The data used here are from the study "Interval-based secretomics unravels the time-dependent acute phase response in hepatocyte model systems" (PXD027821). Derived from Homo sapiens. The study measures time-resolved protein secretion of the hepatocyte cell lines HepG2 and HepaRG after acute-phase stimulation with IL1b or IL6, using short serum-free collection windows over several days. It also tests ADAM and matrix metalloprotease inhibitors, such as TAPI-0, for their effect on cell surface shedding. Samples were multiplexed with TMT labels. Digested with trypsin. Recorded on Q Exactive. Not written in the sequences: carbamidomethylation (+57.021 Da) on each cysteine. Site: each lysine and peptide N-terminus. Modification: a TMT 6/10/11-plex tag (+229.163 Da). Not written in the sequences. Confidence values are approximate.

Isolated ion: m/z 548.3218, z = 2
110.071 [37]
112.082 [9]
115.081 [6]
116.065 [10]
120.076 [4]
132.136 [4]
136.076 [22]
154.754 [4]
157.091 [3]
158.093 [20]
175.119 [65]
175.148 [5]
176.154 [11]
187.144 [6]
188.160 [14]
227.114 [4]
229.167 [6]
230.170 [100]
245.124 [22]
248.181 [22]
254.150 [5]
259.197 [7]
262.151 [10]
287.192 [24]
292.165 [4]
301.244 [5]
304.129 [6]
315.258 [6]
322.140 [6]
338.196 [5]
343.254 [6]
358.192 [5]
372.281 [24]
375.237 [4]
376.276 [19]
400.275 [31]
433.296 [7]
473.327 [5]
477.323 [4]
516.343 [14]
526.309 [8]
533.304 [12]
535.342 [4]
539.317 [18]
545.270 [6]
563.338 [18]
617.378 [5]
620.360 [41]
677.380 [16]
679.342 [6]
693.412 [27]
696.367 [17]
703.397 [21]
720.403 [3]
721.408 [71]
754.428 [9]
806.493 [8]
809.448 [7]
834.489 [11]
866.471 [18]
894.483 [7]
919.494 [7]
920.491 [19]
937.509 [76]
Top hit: GIYGTISR
Confidence in the match: 0.99
Mods: only the fixed ones
Formula: C46[13C]4H83N12[15N]O14
Error: +0.3 ppm
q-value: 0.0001
From protein: Complement C5 (C5, P01031)
Residues: 948-955
Species: Homo sapiens
Order taken from the database: none
Ion assignments: 175.119: y1, 262.151: y2, 375.237: y3, 533.304: y5, 696.367: y6, 809.448: y7, 287.192: b1, 400.275: b2, 563.338: b3, 620.360: b4, 721.408: b5, 834.489: b6, 158.093: y1-NH3, 245.124: y2-NH3, 679.342: y6-NH3, 703.397: b5-H2O, 259.197: a1, 372.281: a2, 535.342: a3, 693.412: a5, 806.493: a6, 539.317: precursor-H2O²⁺, 304.129: int YGT-H2O, 322.140: int YGT, 136.076: imm. Y, 230.170: tag ion